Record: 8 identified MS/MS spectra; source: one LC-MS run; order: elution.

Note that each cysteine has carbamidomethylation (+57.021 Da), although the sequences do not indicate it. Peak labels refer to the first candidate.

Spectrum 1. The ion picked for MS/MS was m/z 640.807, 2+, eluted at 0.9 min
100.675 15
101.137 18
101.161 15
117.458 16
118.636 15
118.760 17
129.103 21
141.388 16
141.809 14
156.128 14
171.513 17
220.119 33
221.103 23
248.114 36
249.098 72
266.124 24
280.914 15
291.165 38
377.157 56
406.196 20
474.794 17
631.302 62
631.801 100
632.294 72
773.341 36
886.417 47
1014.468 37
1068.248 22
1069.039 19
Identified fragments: {"129.103": "y1-H2O", "248.114": "b2-H2O", "249.098": "b2-NH3", "266.124": "b2", "291.165": "y3", "377.157": "b3-NH3", "406.196": "y4", "631.302": "prec-H2O++", "631.801": "prec-NH3++", "773.341": "y7", "886.417": "y8", "1014.468": "y9"}
Hits:
1. QHQIETHDSGK selected as M+1, very high
Mods: none | Chemical formula: C52H82N18O20

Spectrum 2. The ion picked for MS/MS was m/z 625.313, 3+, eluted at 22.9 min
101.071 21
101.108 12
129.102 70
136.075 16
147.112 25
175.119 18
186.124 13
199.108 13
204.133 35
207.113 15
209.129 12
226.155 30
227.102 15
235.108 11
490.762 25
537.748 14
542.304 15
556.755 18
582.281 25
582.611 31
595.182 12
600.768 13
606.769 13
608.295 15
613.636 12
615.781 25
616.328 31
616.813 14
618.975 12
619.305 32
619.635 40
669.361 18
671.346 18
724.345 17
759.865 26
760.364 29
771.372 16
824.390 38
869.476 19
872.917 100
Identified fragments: {"101.071": "immonium Q", "101.108": "a1", "129.102": "y1-H2O", "147.112": "y1", "186.124": "y2-H2O", "199.108": "int. PE-CO", "204.133": "y2", "209.129": "b2-NH3", "226.155": "b2", "227.102": "int. PE", "582.281": "y16+++", "582.611": "y16+++ M+1", "616.328": "y6-NH3", "618.975": "prec-H2O+++", "619.305": "prec-NH3+++", "619.635": "prec-NH3+++ M+1", "724.345": "y13++", "759.865": "y14++", "760.364": "y14++ M+1", "771.372": "b14++", "824.390": "y15++", "872.917": "y16++"}
Hits:
1. KPEAASCRPNELTSQGK selected as M+1, high
Mods: only the fixed ones | Chemical formula: C76H129N25O28S

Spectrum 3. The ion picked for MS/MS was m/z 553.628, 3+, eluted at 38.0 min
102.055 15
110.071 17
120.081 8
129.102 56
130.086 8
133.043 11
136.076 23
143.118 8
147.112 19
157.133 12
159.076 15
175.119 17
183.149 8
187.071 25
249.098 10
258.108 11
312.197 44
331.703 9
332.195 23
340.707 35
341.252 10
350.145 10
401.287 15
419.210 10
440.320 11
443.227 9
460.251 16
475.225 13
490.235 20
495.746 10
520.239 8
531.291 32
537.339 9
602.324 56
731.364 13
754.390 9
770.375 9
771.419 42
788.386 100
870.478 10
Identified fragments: {"102.055": "immonium E", "129.102": "y1-H2O", "130.086": "y1-NH3", "133.043": "immonium C(cam)", "147.112": "y1", "159.076": "int. GE-CO", "187.071": "int. GE", "258.108": "int. GEA", "332.195": "y3", "341.252": "b3", "440.320": "b4", "443.227": "y4-NH3", "460.251": "y4", "531.291": "y5", "537.339": "b5-NH3", "602.324": "y6", "731.364": "y7", "754.390": "b7-NH3", "770.375": "y8-H2O", "771.419": "b7", "788.386": "y8", "870.478": "b8"}
Hits:
1. KIVVNCGVGEAAQNAK selected as M+1, very high
Mods: only the fixed ones | Chemical formula: C69H120N22O23S

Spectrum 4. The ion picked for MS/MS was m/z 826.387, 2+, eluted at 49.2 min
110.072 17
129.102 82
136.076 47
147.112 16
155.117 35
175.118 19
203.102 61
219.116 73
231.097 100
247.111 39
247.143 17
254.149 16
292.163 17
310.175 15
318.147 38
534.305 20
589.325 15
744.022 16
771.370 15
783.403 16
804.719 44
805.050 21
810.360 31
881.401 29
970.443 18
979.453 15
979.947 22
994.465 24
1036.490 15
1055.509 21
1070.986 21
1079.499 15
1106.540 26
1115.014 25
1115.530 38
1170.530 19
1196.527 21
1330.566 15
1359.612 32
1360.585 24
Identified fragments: {"129.102": "y1-H2O", "136.076": "immonium Y", "147.112": "y1", "292.163": "b2", "310.175": "y2", "810.360": "y7", "881.401": "y8", "994.465": "y9", "1196.527": "y11", "1359.612": "y12"}
Hits:
1. KYYSDLAGEENAYK selected as M+1, very high
Mods: none | Chemical formula: C74H107N17O26

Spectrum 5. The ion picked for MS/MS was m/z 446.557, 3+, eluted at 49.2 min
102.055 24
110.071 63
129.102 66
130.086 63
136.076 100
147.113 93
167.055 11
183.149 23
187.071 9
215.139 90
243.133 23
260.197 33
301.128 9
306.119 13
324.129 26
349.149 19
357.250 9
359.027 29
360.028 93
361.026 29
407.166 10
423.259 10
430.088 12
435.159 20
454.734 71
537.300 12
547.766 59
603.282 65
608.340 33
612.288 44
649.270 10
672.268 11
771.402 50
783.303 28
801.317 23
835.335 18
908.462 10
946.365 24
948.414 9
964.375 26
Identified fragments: {"102.055": "immonium E", "110.071": "immonium H", "129.102": "y1-H2O", "130.086": "y1-NH3", "136.076": "immonium Y", "147.113": "y1", "187.071": "int. EG", "215.139": "a2", "243.133": "b2", "260.197": "y2", "301.128": "int. HY", "306.119": "int. GEH-H2O", "324.129": "int. GEH", "349.149": "int. YAN", "423.259": "y3", "454.734": "y7++", "537.300": "y4", "547.766": "y9++", "603.282": "y10-H2O++", "608.340": "y5", "612.288": "y10++", "771.402": "y6", "908.462": "y7"}
Hits:
1. LEGEHYANYLK selected as M+1, very high
Mods: none | Chemical formula: C61H89N15O19

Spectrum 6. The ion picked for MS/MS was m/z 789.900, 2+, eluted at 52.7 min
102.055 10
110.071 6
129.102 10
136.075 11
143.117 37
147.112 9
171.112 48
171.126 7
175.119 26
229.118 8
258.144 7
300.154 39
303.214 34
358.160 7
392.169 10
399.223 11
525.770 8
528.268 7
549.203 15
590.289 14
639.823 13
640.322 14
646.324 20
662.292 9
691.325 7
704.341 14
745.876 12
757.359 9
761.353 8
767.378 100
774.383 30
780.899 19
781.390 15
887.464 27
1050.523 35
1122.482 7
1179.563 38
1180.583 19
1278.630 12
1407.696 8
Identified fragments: {"102.055": "immonium E", "136.075": "immonium Y", "143.117": "a2", "171.112": "b2", "175.119": "y1", "229.118": "int. EV", "300.154": "b3", "303.214": "y2", "358.160": "int. EVE", "399.223": "b4", "525.770": "y8++", "528.268": "b5", "590.289": "y9++", "639.823": "y10++", "640.322": "y10++ M+1", "646.324": "y5", "691.325": "b6", "704.341": "y11++", "757.359": "y6-NH3", "774.383": "y6", "887.464": "y7", "1050.523": "y8", "1179.563": "y9", "1278.630": "y10", "1407.696": "y11"}
Hits:
1. GIEVEYLQNNDKR selected as M+1, very high
Mods: none | Chemical formula: C67H108N20O24

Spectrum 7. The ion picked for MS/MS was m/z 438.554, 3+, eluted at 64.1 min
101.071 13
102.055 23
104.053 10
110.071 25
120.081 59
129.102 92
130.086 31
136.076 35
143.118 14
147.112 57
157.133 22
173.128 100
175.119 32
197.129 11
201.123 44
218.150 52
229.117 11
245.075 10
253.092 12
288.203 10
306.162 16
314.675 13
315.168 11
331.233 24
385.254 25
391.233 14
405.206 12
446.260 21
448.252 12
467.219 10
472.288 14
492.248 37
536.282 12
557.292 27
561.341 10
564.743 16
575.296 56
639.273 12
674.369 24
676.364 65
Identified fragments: {"102.055": "immonium E", "104.053": "immonium M", "120.081": "immonium F", "129.102": "y1-H2O", "130.086": "y1-NH3", "147.112": "y1", "201.123": "y2-NH3", "218.150": "y2", "229.117": "int. VE", "245.075": "int. ED", "331.233": "y3", "446.260": "y4", "492.248": "b4", "557.292": "y5-H2O", "575.296": "y5", "639.273": "b5", "674.369": "y6"}
Hits:
1. KTFDM[Oxidation]VEDIAK selected as M+1, very high
Mods: oxidation on M5 | Chemical formula: C57H93N13O20S

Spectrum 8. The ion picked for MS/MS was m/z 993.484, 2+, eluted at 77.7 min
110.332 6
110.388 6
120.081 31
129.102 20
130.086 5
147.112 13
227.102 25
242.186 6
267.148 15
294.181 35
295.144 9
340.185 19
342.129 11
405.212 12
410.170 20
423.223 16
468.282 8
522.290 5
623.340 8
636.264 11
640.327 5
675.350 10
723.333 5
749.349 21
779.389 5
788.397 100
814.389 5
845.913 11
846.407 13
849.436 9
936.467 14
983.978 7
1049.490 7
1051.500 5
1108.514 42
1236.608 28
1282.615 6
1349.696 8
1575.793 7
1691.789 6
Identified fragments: {"120.081": "immonium F", "129.102": "y1-H2O", "130.086": "y1-NH3", "147.112": "y1", "227.102": "int. PE", "242.186": "int. IK", "267.148": "a2", "294.181": "y2", "295.144": "b2", "340.185": "int. PEI", "342.129": "int. DPE", "405.212": "y3-H2O", "410.170": "b3", "423.223": "y3", "468.282": "int. PEIK", "522.290": "y4", "623.340": "y5", "636.264": "b5", "640.327": "int. PEIKGD", "675.350": "y12++", "723.333": "b13-H2O++", "749.349": "b6", "779.389": "y14-H2O++", "788.397": "y14++", "845.913": "y15++", "849.436": "y7", "936.467": "y8", "983.978": "prec-H2O++", "1049.490": "b9", "1051.500": "y9", "1108.514": "y10", "1236.608": "y11", "1349.696": "y12", "1575.793": "y14", "1691.789": "b15"}
Hits:
1. FFDPEIKGDSPETVEFK selected as M+1, very high
Mods: none | Chemical formula: C92H133N19O30

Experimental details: The sample was prepared from Marchantia polymorpha. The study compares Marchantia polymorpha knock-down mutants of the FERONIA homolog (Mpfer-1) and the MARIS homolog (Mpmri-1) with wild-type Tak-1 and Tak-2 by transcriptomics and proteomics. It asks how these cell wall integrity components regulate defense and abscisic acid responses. Recorded for this sample: run type: fraction series; material: thallus with rhizoids; pooled conditions: Tak-1, Tak-2, Mpfer-1, Mpmri-1; extract: strong cation exchange fractionation; fraction: SCX fraction 8. Digestion protease: trypsin. Mass spectrometer: Q Exactive Plus. Fragmentation method: HCD.